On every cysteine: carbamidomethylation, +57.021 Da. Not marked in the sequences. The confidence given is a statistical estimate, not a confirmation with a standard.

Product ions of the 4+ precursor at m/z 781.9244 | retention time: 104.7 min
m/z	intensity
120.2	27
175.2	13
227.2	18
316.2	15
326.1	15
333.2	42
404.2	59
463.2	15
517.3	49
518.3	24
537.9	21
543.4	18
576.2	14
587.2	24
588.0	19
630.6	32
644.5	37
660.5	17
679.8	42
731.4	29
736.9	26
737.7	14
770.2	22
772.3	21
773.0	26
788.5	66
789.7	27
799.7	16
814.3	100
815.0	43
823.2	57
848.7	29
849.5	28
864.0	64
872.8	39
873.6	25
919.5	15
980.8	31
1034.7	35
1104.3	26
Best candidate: KIIQHEVPEVLADATVFSLDMGTLLAGTR
Match confidence: confident
Runners-up: none in contention
Intensity explained: 54%
Bonds covered: 17 of 28
Protein: ATP-dependent Clp protease ATP-binding subunit ClpA (clpA, A0A1S1P5W2)
Species: Methylorubrum extorquens
Measured neutral mass: 3123.668 Da
Stretches of unproven order: K1-V7, P8-E9, L11-A12, F17-L19, G27-T28
Peak identities:
788.5 y8
404.2 y4
823.2 b15++
517.3 y5
679.8 b12++
333.2 y3
872.8 b16++
1034.7 y10
630.6 y6
848.7 b7
731.4 y7
120.2 imm(F)
789.7 y8 13C
736.9 b13++
587.2 b10++
772.3 b14++
537.9 b9++
919.5 y9
316.2 y3-NH3
175.2 y1

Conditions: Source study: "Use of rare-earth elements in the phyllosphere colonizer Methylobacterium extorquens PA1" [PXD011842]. Origin (species): Methylorubrum extorquens PA1. Digested with trypsin. Acquisition: HCD on Orbitrap Fusion. Expect fragment mass errors of up to 0.5 m/z.